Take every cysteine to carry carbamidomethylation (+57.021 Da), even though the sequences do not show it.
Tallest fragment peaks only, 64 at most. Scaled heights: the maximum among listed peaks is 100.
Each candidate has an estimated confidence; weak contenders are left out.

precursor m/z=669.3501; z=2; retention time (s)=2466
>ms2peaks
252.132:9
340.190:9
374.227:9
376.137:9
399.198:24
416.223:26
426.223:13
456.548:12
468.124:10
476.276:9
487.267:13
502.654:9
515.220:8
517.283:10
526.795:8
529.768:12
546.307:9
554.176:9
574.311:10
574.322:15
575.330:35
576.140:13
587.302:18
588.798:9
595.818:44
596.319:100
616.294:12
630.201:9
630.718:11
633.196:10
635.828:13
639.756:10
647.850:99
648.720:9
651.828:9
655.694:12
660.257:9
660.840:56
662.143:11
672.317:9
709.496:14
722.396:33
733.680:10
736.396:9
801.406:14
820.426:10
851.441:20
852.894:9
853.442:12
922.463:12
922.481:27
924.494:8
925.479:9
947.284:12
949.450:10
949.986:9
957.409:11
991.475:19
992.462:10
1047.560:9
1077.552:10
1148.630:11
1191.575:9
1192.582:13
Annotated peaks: {"b3-NH3": 399.198, "b3": 416.223, "y7++": 426.223, "y4": 476.276, "b4": 487.267, "y5": 575.330, "b10-H2O++": 587.302, "y10++": 595.818, "b5": 616.294, "parent-NH3++": 660.840, "y6": 722.396, "y7": 851.441, "y8": 922.481, "b8": 991.475, "b10": 1191.575}
Likeliest peptide: FPK(+43.01)AEFVEVTK, probability 0.80; else (+43.01)-FPKAEFVEVTK, probability 0.05
Observed mass: 1336.686 Da

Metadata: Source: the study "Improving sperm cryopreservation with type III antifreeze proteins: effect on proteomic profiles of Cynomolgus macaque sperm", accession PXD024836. The study asks how antifreeze protein III (AFP III) protects cynomolgus macaque sperm during cryopreservation. Sperm proteomes of three groups were compared: fresh sperm, sperm frozen-thawed without AFP III, and sperm frozen-thawed with 0.1 µg/ml AFP III. Conditions of this sample: organism: Macaca fascicularis; material: sperm. The proteins were cleaved with trypsin. The instrument used was timsTOF Pro.